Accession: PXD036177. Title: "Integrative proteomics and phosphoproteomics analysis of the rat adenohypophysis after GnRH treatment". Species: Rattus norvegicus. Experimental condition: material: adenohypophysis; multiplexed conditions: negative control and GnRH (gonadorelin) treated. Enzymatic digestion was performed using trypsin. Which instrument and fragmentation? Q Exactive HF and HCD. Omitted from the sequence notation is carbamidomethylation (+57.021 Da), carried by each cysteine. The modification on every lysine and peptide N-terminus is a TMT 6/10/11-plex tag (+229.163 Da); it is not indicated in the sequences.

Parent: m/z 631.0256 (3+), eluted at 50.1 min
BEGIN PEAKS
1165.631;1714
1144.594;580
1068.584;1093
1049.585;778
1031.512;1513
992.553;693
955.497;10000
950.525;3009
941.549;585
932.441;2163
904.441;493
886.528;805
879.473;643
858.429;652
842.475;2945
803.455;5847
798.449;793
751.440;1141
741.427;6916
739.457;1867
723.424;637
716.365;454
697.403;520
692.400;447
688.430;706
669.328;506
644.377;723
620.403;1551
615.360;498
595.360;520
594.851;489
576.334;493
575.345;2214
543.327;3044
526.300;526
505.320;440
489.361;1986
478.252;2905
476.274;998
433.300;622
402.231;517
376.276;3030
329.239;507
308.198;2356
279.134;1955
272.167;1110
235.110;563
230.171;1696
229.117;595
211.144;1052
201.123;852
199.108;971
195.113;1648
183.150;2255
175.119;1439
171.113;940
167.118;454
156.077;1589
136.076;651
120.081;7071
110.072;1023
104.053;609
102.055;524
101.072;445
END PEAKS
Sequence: VM[Oxidation]VLDFVTPTPLGTR, 99%
Modifications: oxidation on M2
Elemental formula: C83[13C]4H144N19[15N]O24S
Bonds covered: 11 of 14
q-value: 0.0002
Species: Rattus norvegicus
Order taken from the database: P11-T14
Assigned peaks:
M immonium	104.05
F immonium	120.08
internal LG	171.11
y1+	175.12
internal PL-CO	183.15
internal TP	199.11
internal VT	201.12
internal PL	211.14
internal LD	229.12
intact tag	230.17
y5++	272.17
b1+	329.24
b2+	476.27
y5-NH3+	526.30
y5+	543.33
b3+	575.35
y6+	644.38
b4+	688.43
y7-H2O+	723.42
b5-CH4SO+	739.46
y7+	741.43
b5+	803.46
y8+	842.48
b6-CH4SO+	886.53
y9+	941.55
b6+	950.53
b7+	1049.59